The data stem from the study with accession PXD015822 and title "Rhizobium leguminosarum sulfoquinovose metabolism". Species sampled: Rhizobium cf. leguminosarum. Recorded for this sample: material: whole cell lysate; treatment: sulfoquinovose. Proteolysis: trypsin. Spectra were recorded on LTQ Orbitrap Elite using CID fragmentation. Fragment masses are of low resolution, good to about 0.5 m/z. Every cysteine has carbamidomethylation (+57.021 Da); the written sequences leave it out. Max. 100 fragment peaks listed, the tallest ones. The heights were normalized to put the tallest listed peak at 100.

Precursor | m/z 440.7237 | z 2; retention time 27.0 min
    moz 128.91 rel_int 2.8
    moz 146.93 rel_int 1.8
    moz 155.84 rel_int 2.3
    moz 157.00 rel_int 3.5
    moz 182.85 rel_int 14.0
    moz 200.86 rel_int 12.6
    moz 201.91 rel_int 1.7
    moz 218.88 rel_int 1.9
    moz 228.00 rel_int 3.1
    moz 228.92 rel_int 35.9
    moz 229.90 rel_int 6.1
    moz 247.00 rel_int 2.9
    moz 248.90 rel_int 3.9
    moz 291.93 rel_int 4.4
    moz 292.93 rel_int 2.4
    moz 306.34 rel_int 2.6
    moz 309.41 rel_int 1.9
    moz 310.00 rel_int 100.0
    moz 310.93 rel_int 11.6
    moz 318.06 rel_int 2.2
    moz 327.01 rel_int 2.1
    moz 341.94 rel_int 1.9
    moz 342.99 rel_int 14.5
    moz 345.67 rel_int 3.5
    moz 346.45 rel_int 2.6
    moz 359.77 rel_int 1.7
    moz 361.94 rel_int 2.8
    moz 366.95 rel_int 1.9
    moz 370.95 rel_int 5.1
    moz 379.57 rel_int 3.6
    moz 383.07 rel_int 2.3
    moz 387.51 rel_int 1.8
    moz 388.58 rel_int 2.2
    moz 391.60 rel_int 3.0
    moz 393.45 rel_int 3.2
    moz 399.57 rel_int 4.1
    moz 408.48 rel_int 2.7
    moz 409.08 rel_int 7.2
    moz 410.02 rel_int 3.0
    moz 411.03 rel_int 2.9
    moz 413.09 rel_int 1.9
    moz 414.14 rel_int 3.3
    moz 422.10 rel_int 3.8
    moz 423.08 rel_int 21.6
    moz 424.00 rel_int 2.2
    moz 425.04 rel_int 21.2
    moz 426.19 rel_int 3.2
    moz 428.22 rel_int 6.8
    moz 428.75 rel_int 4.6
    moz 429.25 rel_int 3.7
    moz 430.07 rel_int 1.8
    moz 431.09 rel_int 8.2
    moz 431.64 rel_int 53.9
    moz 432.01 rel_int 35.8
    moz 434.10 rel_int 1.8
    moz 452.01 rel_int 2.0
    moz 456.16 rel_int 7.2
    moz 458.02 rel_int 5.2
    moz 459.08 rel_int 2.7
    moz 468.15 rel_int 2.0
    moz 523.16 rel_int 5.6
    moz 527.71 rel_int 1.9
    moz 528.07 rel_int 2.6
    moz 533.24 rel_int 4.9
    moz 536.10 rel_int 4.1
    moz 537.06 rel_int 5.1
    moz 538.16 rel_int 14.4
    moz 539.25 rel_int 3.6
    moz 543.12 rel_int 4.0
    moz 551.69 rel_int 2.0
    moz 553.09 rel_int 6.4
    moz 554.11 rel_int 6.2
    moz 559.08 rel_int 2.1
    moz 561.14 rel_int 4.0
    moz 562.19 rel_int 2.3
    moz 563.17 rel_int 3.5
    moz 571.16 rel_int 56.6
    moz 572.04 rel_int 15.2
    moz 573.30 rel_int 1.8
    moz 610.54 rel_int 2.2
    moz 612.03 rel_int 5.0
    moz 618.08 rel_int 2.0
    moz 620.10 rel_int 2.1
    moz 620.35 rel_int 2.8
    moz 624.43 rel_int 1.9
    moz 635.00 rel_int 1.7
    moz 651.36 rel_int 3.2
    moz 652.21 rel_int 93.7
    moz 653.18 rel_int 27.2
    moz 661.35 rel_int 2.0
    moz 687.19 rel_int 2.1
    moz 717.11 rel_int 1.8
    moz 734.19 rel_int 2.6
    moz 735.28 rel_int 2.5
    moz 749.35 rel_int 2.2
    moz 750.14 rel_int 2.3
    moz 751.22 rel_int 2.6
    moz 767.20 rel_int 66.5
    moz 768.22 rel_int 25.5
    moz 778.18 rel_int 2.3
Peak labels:
128.91	y1-H2O
146.93	y1
200.86	a2
228.92	b2
310.00	y2
342.99	b3
425.04	y3
426.19	y3 iso1
431.64	p-H2O++
456.16	b4
538.16	y4
539.25	y4 iso1
553.09	b5-H2O
571.16	b5
572.04	b5 iso1
652.21	y5
653.18	y5 iso1
734.19	b6
750.14	y6-NH3
767.20	y6
768.22	y6 iso1
What it could be:
#1 IDNLDYK (prob. 99%)
Modifications: none | Formula: C39H61N9O14 | Calculated monoisotopic mass: 879.4338 Da | Explained intensity: 64% | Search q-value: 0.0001 | Order not shown by the fragments: none